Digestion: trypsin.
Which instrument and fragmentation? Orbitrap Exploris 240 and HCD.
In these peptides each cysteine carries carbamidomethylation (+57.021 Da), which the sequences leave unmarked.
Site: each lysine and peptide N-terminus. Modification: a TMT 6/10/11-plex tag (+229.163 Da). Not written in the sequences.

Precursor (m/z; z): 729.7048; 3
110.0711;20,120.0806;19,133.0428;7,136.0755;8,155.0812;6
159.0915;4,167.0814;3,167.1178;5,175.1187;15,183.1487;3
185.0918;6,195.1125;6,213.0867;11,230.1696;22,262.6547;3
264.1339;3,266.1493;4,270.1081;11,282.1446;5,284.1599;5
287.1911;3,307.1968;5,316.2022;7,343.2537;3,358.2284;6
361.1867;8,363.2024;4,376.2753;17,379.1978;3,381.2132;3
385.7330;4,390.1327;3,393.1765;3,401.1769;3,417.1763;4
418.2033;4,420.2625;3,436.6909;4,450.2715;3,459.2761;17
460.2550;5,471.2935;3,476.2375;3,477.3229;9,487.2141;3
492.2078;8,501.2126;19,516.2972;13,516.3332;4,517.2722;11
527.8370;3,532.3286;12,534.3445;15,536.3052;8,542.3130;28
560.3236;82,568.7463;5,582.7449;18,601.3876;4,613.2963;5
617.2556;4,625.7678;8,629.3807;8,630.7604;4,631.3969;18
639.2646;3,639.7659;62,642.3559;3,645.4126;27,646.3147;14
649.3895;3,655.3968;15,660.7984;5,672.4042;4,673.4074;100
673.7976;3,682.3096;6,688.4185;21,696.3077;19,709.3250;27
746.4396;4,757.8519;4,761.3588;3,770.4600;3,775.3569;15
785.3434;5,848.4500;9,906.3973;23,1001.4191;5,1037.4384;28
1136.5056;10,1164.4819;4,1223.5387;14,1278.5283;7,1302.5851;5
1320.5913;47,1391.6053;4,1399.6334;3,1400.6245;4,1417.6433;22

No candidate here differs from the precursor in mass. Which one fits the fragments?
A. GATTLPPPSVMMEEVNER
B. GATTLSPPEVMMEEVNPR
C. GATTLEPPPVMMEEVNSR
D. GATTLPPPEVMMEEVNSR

GATTLPPPSVMMEEVNER, choice A.

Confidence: 99%
Interpreted peaks: 175.12 y1 | 418.20 y3 | 517.27 y4 | 646.31 y5 | 775.36 y6 | 906.40 y7 | 1037.44 y8 | 1136.51 y9 | 1223.54 y10 | 1320.59 y11 | 660.80 y11 2+ | 1417.64 y12 | 709.33 y12 2+ | 757.85 y13 2+ | 287.19 b1 | 358.23 b2 | 459.28 b3 | 560.32 b4 | 673.41 b5 | 770.46 b6 | 401.18 y3-NH3 | 1302.59 y11-H2O | 1399.63 y12-H2O | 1400.62 y12-NH3 | 542.31 b4-H2O | 655.40 b5-H2O | 532.33 a4 | 645.41 a5 | 167.08 internal PS-H2O | 167.12 internal PP-CO | 185.09 internal PS | 195.11 internal PP | 264.13 internal PPS-H2O | 266.15 internal PSV-H2O | 282.14 internal PPS | 284.16 internal PSV | 379.20 internal PPPS | 381.21 internal PPSV | 390.13 internal MEE | 230.17 whole tag